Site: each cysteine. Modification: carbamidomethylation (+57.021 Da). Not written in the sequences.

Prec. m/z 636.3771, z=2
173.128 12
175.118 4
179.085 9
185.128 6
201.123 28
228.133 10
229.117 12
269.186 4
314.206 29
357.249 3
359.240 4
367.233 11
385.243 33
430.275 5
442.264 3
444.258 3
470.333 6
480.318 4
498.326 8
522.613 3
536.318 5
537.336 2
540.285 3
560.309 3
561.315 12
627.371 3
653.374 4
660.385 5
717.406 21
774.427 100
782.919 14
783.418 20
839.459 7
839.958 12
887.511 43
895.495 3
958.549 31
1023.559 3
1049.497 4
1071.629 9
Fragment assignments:
ion	m/z
y1 +R	175.118
y3 +AL	359.240
y4 +A	430.275
y5 +M	561.315
y6 +V	660.385
y7 +G	717.406
y8 +G	774.427
y9 +L	887.511
y9^2	444.258
y10 +A	958.549
y11 +L	1071.629
y11^2	536.318
b2 +SL	201.123
b3 +L	314.206
b4 +A	385.243
b5 +L	498.326
b4-18	367.233
b5-18	480.318
b6-18	537.336
a2	173.128
a4	357.249
a5	470.333
p-18^2	627.371
int. LA	185.128
Best hit: SLLALGGVMAALR [99%]
Molecular formula: C56H102N16O15S; Theoretical neutral mass: 1270.7431 Da; Precursor mass error: -2.7 ppm; Share of listed intensity explained: 77%; Backbone bonds with an ion: 10 of 12
Probably co-isolated: VQLPTETLQELLDLHR, 3+, precursor 635.68. Ions: b2 228.133, y4 540.285, y5 653.374, y7 895.495, y8 1023.559

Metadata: Sample conditions: run type: standard. Spectra were acquired by HCD fragmentation. No biological sample was used; the peptides were synthesised.